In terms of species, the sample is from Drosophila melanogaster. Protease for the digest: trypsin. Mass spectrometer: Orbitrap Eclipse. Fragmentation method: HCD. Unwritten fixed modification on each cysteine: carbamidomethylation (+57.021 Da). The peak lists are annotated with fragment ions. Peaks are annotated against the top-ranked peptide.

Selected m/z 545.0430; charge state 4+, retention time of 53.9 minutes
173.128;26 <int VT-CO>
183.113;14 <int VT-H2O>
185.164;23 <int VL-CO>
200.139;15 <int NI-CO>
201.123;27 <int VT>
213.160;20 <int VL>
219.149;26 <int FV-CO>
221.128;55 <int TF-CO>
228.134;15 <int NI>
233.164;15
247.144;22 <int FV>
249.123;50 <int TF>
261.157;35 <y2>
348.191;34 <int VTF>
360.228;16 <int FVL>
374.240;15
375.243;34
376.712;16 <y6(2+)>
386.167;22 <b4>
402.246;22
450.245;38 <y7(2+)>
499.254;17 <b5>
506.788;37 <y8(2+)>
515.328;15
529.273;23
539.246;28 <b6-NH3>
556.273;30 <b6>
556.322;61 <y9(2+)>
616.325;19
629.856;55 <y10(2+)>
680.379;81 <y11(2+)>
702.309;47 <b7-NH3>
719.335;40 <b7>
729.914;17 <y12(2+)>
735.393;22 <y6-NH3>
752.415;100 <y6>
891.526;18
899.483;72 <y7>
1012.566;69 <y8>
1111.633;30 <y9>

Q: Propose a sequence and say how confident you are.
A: VGDNIGYVTFVLFPRHTNK, probability 0.99

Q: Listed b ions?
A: b4, b5, b6 and b7.

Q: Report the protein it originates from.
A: Actin-related protein 2/3 complex subunit 2 (Arpc2, Q9VIM5), residues 216 to 234.

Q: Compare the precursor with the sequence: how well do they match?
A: Referenced to the computed m/z of 545.0430, the error is 0.0 ppm.